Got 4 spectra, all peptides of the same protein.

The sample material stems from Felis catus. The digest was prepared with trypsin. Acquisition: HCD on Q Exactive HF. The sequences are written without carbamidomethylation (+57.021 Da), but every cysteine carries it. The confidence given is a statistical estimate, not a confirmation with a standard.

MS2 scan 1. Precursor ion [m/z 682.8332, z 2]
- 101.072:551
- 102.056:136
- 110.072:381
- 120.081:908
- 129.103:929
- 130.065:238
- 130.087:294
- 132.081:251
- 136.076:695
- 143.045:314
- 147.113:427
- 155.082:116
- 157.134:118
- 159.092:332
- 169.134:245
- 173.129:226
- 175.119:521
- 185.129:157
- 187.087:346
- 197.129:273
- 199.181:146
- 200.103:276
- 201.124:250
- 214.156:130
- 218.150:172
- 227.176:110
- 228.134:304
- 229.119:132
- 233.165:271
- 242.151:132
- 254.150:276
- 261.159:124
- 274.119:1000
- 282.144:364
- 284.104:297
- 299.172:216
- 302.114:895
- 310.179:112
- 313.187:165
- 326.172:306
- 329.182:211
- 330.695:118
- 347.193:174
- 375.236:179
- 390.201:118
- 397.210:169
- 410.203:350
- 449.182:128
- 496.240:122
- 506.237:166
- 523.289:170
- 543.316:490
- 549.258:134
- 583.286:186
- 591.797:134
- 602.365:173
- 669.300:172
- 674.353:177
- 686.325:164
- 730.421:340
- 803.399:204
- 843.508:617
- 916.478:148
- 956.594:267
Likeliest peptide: DWFIEMPVEAK
Probability: 0.99
Explained peaks:
  274.119 a2
  129.103 y1-18
  120.081 immonium F
  302.114 b2
  543.316 y5
  147.113 y1
  159.092 immonium W
  326.172 internal-PVE
  284.104 b2-18
  130.087 y1-17
  201.124 y2-17
  329.182 y3-18
  803.399 y7
  674.353 y6
  347.193 y3
  218.150 y2
  397.210 internal-PVEA
  916.478 y8
  102.056 immonium E
  449.182 b3
  390.201 internal-FIE

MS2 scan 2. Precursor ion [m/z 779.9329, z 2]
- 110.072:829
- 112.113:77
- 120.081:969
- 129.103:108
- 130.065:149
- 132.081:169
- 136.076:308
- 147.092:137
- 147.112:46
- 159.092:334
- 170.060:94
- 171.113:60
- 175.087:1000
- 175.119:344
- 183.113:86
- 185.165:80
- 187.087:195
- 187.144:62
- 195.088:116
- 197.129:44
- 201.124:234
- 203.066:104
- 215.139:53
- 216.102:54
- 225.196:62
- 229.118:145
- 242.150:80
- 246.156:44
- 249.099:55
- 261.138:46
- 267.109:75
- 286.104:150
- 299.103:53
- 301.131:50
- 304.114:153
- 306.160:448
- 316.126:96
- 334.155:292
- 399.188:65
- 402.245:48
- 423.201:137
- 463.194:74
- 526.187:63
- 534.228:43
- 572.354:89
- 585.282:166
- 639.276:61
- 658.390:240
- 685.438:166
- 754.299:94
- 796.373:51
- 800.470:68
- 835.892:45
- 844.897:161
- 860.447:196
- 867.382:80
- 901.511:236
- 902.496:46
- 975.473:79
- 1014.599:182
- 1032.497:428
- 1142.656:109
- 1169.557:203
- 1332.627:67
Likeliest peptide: SDTLQITDLGIAGVR
Probability: 0.99
Explained peaks:
  175.119 y1
  901.511 y9
  1014.599 y10
  685.438 y7
  304.114 b3
  286.104 b3-18
  1142.656 y11
  203.066 b2
  572.354 y6
  800.470 y8
  399.188 b4-18
  402.245 y4

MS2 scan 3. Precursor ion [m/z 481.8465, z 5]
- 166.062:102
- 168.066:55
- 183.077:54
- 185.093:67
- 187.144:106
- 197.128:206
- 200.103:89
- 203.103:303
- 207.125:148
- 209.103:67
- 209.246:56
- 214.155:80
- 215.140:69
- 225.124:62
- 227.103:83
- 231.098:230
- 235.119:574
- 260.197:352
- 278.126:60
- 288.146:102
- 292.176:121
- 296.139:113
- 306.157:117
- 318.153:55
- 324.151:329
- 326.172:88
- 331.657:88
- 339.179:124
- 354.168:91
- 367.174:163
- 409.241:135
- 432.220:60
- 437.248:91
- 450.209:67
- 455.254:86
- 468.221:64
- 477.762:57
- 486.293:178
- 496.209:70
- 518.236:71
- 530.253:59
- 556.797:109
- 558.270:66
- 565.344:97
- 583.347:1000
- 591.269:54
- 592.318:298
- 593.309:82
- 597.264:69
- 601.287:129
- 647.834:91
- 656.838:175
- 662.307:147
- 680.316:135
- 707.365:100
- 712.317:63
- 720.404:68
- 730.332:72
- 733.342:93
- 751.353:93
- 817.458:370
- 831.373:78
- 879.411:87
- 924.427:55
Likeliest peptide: APHWTSAQLTEASAHPHPPEIK
Probability: 0.99
Explained peaks:
  583.347 y5
  235.119 internal-PH
  817.458 y7
  260.197 y2
  203.103 internal-TE-28
  592.318 y11^2+
  231.098 internal-TE
  197.128 internal-LT-18
  486.293 y4
  656.838 y12^2+
  367.174 b7-18^2+
  207.125 internal-PH-28
  662.307 b6-18
  680.316 b6
  292.176 y5^2+
  306.157 b3
  556.797 y10^2+
  187.144 internal-LT-28
  288.146 b3-18
  707.365 y13^2+
  751.353 b7
  733.342 b7-18
  647.834 y12-18^2+
  200.103 internal-AQ
  331.657 b6-18^2+
  879.411 b8
  227.103 internal-PE
  215.140 internal-LT
  720.404 y6
  209.103 internal-AH
  558.270 internal-PHPPE
  530.253 b15^3+
  477.762 y8^2+

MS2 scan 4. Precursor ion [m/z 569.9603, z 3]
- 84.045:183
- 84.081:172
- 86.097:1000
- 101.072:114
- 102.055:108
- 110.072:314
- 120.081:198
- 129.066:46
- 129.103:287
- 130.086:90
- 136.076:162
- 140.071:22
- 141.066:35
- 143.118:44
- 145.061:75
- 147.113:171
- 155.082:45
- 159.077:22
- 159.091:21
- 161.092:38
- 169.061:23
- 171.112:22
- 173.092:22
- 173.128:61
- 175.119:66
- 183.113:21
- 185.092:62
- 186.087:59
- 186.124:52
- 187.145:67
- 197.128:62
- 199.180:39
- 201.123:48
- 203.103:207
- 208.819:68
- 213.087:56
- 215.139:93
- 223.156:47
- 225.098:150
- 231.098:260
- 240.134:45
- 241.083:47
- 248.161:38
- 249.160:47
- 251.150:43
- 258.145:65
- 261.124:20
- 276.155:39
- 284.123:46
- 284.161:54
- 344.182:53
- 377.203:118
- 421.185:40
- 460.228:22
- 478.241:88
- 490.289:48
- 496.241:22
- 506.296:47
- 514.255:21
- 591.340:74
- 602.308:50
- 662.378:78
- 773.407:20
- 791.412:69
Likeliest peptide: TEISTLSGQEATLTEK
Probability: 0.99
Explained peaks:
  86.097 immonium L/I
  129.103 y1-18
  231.098 b2
  203.103 a2
  84.045 immonium E-18
  84.081 immonium K-17
  147.113 y1
  377.203 y3
  101.072 immonium Q
  102.055 immonium E
  215.139 internal-TL
  130.086 y1-17
  662.378 y6
  145.061 internal-SG
  591.340 y5
  791.412 y7
  187.145 internal-TL-28
  258.145 y2-18
  197.128 internal-TL-18
  173.128 internal-IS-28
  186.087 internal-GQ
  213.087 b2-18
  344.182 b3
  490.289 y4
  201.123 internal-IS
  155.082 internal-AT-18
  276.155 y2
  173.092 internal-AT
  514.255 b5-18
  183.113 internal-IS-18
  773.407 y7-18

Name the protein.
Microtubule-associated protein (MAP2, A0ABI7YUH5).